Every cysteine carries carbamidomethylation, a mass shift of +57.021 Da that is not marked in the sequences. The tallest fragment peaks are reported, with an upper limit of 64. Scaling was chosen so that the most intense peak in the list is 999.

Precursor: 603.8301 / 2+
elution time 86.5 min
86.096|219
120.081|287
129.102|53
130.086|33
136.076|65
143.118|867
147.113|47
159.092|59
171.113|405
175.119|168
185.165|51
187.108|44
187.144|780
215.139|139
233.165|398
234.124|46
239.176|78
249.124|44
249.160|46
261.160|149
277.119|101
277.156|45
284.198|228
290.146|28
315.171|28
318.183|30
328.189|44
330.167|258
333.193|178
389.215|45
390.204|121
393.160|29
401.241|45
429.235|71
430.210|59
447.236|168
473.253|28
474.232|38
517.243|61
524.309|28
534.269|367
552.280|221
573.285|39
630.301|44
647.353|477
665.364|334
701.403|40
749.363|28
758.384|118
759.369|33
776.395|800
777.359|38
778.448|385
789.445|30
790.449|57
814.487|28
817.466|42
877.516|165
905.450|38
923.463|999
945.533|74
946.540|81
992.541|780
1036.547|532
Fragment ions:
147.113  y1
333.193  y2
447.236  y3
534.269  y4
647.353  y5
776.395  y6
923.463  y7
1036.547  y8
171.113  b2
284.198  b3
129.102  y1-H2O
130.086  y1-NH3
430.210  y3-NH3
517.243  y4-NH3
315.171  y5-H2O(2+)
758.384  y6-H2O
759.369  y6-NH3
905.450  y7-H2O
143.118  a2
233.165  internal LF-CO
249.124  internal FE-CO
261.160  internal LF
277.119  internal FE
390.204  internal LFE
86.096  L/I immonium
120.081  F immonium
159.092  W immonium
Proposed peptides:
#1 AVLFELSNWK	secure
Modified residues: none
Theoretical neutral mass: 1205.6445 Da
Intensity explained: 60%
Backbone bonds with an ion: 8 of 9
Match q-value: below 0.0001
Taxon: Pisum sativum
Precursor neutral mass: 1205.646 Da
Probably mixed in: TIDVLLYVDR (2+, m/z 603.84): y1 175.119, b2 215.139, y2 290.146, b3 330.167, y3 389.215, b4 429.235, y4 552.280, y5 665.364, y6 778.448, y7 877.516, y8 992.541

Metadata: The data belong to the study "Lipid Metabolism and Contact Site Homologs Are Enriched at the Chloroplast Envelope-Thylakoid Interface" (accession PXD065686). Taxonomy: Lathyrus oleraceus. Sample details: material: chloroplast membrane fraction; extract: sucrose gradient membrane fraction, in-gel tryptic digest. Proteins were cut into peptides with trypsin. Data were collected on Orbitrap Eclipse.